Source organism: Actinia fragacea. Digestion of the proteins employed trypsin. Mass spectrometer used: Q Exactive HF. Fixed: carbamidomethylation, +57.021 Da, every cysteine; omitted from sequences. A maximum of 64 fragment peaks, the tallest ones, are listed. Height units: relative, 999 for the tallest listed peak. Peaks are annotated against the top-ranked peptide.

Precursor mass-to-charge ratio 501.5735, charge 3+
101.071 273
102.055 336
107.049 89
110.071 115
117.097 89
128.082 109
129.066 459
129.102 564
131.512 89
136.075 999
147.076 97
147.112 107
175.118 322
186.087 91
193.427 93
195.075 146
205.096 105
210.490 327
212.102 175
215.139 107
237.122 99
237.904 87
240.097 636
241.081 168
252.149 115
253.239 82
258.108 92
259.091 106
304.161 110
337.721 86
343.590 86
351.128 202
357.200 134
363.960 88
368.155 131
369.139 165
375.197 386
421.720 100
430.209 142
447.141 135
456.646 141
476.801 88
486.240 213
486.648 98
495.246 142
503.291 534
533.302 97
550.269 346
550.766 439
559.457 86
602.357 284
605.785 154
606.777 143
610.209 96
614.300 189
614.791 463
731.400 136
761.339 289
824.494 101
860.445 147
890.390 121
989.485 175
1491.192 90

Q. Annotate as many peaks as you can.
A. 101.071: Q immonium; 102.055: a1; 175.118: y1; 240.097: b2-H2O; 241.081: b2-NH3; 252.149: y4++; 258.108: b2; 259.091: int EE; 304.161: y2; 357.200: y6-H2O++; 368.155: b3-H2O; 369.139: b3-NH3; 375.197: y3; 421.720: y7-H2O++; 486.240: y8-H2O++; 495.246: y8++; 503.291: y4; 550.269: y9-H2O++; 550.766: y9-NH3++; 602.357: y5; 614.300: y10-H2O++; 614.791: y10-NH3++; 731.400: y6; 860.445: y7; 989.485: y8

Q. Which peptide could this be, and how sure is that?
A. EQQQEEEVKAER (almost certain)

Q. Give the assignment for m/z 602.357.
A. At m/z 602.357: y5, corresponding to the last 5 residues (VKAER), charge 1+.